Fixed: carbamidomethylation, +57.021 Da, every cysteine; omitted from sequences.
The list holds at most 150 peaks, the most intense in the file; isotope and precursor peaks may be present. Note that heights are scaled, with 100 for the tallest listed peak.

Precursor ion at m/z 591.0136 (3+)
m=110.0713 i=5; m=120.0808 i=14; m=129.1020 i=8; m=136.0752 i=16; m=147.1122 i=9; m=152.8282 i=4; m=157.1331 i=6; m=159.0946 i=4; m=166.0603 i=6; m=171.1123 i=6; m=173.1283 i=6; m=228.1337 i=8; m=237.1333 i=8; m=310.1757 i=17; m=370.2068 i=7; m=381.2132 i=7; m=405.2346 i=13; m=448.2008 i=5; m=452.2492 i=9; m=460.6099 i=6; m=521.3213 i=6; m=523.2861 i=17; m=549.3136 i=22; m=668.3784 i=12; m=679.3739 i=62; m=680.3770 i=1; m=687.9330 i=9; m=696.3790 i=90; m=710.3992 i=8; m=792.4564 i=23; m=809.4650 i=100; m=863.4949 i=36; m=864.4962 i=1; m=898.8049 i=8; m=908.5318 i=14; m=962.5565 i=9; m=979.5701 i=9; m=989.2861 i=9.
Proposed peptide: VHIAGAFIVALGVAAAYK 99%
Elemental formula: C85H135N21O20 | Bonds covered: 12 of 17 | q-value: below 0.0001 | Protein match: Cytochrome c oxidase subunit 6C (Cox6c, Q9CPQ1) | Protein positions: 22-39 | Measured neutral mass: 1770.019 Da
Peaks accounted for: y1 at 147.1122, y2 at 310.1757, y3 at 381.2132, y4 at 452.2492, y5 at 523.2861, y7 at 679.3739, y8 at 792.4564, y9 at 863.4949, y10 at 962.5565, b2 at 237.1333, b6 at 549.3136, b7 at 696.3790, b8 at 809.4650, b8^2 at 405.2346, b9 at 908.5318, b10 at 979.5701, y1-H2O at 129.1020, a6 at 521.3213, int(VA) at 171.1123, int(GVA) at 228.1337, immonium H at 110.0713, immonium F at 120.0808, immonium Y at 136.0752, y7+i at 680.3770, y9+i at 864.4962

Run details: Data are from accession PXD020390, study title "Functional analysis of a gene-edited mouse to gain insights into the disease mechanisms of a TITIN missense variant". Material from Mus musculus was analysed. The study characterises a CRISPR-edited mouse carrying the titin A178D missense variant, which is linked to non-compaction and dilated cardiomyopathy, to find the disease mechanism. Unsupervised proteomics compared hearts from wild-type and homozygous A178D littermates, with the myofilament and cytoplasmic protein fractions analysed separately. The sample: material: heart. For digestion, trypsin was used. The mass spectrometer used for acquisition was Q Exactive.